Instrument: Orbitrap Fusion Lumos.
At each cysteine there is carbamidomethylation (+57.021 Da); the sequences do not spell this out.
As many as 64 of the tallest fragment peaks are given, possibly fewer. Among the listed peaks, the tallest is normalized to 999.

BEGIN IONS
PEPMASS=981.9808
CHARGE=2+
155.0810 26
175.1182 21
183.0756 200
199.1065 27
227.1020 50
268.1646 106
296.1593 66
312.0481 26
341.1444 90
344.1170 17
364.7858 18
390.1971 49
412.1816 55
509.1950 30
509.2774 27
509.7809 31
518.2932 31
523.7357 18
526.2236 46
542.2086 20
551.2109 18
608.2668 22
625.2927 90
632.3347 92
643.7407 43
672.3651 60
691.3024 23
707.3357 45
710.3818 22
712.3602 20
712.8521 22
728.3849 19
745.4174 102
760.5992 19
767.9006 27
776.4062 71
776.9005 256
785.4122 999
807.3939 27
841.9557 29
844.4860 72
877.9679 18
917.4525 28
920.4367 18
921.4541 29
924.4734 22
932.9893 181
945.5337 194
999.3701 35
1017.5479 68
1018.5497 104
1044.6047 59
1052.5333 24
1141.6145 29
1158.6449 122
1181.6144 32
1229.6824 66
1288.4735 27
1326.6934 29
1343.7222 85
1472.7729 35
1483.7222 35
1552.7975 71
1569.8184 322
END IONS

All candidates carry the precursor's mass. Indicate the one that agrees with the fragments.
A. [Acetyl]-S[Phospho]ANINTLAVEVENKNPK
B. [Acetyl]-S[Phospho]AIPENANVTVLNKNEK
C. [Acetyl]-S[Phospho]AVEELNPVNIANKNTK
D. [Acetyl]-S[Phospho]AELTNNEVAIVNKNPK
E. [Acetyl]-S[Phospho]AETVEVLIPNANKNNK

B, i.e. [Acetyl]-S[Phospho]AIPENANVTVLNKNEK.

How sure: 0.99
Peaks accounted for: 183.0756 [b2-H3PO4]; 199.1065 [internal PE-CO]; 227.1020 [internal PE]; 296.1593 [b3-H3PO4]; 341.1444 [internal PEN]; 390.1971 [y3]; 412.1816 [internal PENA]; 518.2932 [y4]; 526.2236 [internal PENAN]; 625.2927 [internal PENANV]; 632.3347 [y5]; 672.3651 [y12^2]; 707.3357 [b7-H3PO4]; 728.3849 [y6-NH3]; 745.4174 [y6]; 776.4062 [y14-H2O^2]; 776.9005 [y14-NH3^2]; 785.4122 [y14^2]; 841.9557 [y15^2]; 844.4860 [y7]; 920.4367 [b9-H3PO4]; 932.9893 [precursor-H3PO4^2]; 945.5337 [y8]; 1044.6047 [y9]; 1141.6145 [y10-NH3]; 1158.6449 [y10]; 1229.6824 [y11]; 1326.6934 [y12-NH3]; 1343.7222 [y12]; 1472.7729 [y13]; 1552.7975 [y14-NH3]; 1569.8184 [y14]